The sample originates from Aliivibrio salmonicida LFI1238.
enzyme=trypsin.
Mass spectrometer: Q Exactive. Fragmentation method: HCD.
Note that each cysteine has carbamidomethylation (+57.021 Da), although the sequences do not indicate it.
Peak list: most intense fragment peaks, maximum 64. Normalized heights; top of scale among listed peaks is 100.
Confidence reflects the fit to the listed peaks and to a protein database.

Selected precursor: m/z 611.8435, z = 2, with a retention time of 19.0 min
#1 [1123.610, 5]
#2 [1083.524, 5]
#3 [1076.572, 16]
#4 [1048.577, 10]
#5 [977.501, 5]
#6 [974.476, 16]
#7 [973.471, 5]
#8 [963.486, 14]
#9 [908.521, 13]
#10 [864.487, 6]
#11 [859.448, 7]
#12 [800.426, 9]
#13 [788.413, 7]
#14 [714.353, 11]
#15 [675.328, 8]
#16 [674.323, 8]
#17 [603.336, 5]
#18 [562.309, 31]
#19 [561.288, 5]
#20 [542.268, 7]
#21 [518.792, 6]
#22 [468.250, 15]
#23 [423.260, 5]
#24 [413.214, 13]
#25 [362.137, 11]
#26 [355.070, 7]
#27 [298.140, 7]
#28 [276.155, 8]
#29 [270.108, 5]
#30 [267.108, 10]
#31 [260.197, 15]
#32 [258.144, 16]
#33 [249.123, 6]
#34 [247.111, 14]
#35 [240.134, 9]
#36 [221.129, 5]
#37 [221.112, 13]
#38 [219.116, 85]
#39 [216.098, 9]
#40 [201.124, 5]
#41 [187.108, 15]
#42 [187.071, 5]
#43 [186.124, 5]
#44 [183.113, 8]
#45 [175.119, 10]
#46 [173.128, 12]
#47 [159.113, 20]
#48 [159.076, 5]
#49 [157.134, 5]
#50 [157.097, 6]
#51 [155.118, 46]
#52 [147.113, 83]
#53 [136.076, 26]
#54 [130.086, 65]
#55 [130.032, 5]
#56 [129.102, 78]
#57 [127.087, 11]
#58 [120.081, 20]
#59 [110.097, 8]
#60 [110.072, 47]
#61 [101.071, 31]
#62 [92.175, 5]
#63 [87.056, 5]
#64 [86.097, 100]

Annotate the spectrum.
147.113 [y1 +K]; 260.197 [y2 +I]; 423.260 [y3 +Y]; 908.521 [y7]; 518.792 [y8²⁺ +Q]; 1123.610 [y9 +S]; 562.309 [y9²⁺]; 187.108 [b2 +VS]; 800.426 [b7]; 963.486 [b8 +Y]; 1076.572 [b9 +I]; 129.102 [y1-H2O]; 130.086 [y1-NH3]; 298.140 [b3-NH3]; 159.113 [a2]; 1048.577 [a9]; 173.128 [int SL-CO]; 183.113 [int SL-H2O]; 201.124 [int SL]; 216.098 [int SQ]; 86.097 [imm L/I]; 101.071 [imm Q]; 136.076 [imm Y]

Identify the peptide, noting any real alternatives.
VSQSLREYIK
Probability: 0.99
Apparently also in the isolation window: M(ox)VDALNFHEK [z=2] - 247.111 [b2]; 276.155 [y2]; 362.137 [b3]; 413.214 [y3]; 674.323 [y5]; 973.471 [y8]